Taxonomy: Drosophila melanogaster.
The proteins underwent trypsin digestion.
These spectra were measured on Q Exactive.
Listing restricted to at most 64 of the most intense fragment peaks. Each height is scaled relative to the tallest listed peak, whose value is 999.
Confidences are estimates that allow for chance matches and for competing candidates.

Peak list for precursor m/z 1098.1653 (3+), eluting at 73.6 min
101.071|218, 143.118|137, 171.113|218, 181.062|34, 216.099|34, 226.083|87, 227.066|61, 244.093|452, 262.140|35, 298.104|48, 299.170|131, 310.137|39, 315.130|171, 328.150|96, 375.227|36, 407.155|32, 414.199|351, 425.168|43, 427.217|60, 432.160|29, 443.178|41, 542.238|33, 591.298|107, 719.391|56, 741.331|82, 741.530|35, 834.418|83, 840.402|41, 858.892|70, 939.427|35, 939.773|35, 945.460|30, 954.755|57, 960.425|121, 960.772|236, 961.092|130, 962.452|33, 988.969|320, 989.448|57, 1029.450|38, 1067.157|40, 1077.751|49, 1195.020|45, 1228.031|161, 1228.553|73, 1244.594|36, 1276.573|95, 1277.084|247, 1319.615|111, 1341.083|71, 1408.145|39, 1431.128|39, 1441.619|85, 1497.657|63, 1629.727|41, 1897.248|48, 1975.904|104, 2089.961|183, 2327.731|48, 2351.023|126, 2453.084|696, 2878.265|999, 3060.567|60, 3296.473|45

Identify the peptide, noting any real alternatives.
VAQDPTEVTNM[Oxidation]NPYSFYDELQDKSELDK [almost certain, 99%]

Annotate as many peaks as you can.
m/z 2453.084: y20
m/z 414.199: b4
m/z 988.969: y16++
m/z 1277.084: y21++ M+1
m/z 101.071: imm. Q
m/z 171.113: b2
m/z 315.130: internal AQD
m/z 143.118: a2
m/z 299.170: b3
m/z 1319.615: y11
m/z 591.298: y5
m/z 328.150: internal PTE
m/z 1276.573: y21++
m/z 834.418: y7
m/z 741.331: b7
m/z 1341.083: y22++
m/z 858.892: y14++
m/z 1497.657: y25++
m/z 427.217: internal PTEV
m/z 719.391: y6
m/z 443.178: internal DPTE
m/z 840.402: b8
m/z 310.137: internal PTE-H2O
m/z 1431.128: y24-H2O++
m/z 375.227: y3
m/z 262.140: y2
m/z 945.460: y8-NH3